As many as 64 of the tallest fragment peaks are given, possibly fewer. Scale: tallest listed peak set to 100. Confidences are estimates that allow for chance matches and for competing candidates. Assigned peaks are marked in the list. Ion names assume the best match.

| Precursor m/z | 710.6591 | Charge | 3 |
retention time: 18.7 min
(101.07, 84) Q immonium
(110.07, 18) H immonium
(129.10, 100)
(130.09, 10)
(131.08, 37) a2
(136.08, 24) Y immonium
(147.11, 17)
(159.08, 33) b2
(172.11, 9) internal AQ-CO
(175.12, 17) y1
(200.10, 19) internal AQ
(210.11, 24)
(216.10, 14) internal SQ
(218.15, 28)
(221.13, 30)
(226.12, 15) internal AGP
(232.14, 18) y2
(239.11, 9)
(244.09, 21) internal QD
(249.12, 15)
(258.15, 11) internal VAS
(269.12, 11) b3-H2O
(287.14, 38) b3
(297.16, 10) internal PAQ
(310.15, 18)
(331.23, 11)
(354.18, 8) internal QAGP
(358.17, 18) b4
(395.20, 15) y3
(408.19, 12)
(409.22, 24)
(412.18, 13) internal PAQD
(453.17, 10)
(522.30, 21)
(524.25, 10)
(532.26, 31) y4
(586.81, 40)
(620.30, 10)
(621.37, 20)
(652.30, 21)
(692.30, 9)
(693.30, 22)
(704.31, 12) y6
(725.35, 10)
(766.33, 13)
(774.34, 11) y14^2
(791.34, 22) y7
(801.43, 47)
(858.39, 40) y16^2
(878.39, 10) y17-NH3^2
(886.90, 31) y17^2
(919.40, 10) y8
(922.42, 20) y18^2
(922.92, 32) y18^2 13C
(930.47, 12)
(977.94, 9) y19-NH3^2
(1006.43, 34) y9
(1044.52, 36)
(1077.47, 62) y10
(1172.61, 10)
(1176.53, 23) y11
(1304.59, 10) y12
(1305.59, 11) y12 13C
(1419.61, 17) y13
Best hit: SAQAGPAQDQVASQSGDHYGR
Match probability: 99%
Modified residues: none
Share of listed intensity explained: 58%
Cleavages seen: 17 of 20
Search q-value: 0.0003
Observed mass: 2128.955 Da
Termini: one end was not made by the enzyme
Order taken from the database: S1-A2, P6-A7, G16-D17

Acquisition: The sample was taken from Actinia fragacea. Sample conditions: extract: SDT buffer protein extract, trypsin digest. The sample was digested using trypsin. Fragment spectra were generated by HCD and measured on Q Exactive HF.